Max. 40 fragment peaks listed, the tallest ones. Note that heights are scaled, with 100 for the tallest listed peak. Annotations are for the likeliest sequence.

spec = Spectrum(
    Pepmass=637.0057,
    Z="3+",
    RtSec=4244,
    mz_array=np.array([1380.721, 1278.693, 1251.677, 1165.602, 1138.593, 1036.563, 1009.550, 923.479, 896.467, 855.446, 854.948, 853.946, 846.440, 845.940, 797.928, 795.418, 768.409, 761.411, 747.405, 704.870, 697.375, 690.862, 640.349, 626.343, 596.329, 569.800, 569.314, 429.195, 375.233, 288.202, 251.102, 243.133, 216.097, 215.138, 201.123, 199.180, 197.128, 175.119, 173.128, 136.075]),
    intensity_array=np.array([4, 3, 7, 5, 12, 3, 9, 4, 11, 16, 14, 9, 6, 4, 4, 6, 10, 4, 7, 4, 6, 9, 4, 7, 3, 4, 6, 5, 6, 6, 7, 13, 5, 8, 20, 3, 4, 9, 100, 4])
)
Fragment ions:
175.119 → y1+ +R
288.202 → y2+ +L
375.233 → y3+ +S
569.314 → y4+ +H(cam)
697.375 → y5+ +Q
768.409 → y6+ +A
896.467 → y7+ +Q
1009.550 → y8+ +L
1138.593 → y9+ +E
569.800 → y9++
1251.677 → y10+ +I
626.343 → y10++
1380.721 → y11+ +E
690.862 → y11++
747.405 → y12++ +L
797.928 → y13++ +T
854.948 → y14++ +N
201.123 → b2+ +TV
845.940 → y14-H2O++
846.440 → y14-NH3++
173.128 → a2+
197.128 → internal-TL-H2O
215.138 → internal-TL
216.097 → internal-NT
243.133 → internal-LE
855.446 → y14++ M+1
Candidates:
- TVNTLEIELQAQH(cam)SLR | 0.90
Mods: carbamidomethylation on H13; Molecular formula: C81H137N25O28; Monoisotopic mass: 1908.0065 Da; Bond coverage: 14 of 15; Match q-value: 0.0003; Species: Homo sapiens; Precursor neutral mass: 1907.995 Da

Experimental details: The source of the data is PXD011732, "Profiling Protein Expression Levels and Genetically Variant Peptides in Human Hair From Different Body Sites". The biological source of the sample is Homo sapiens. Peptides were generated by digestion with trypsin. MS2 spectra: HCD, acquired on Q Exactive.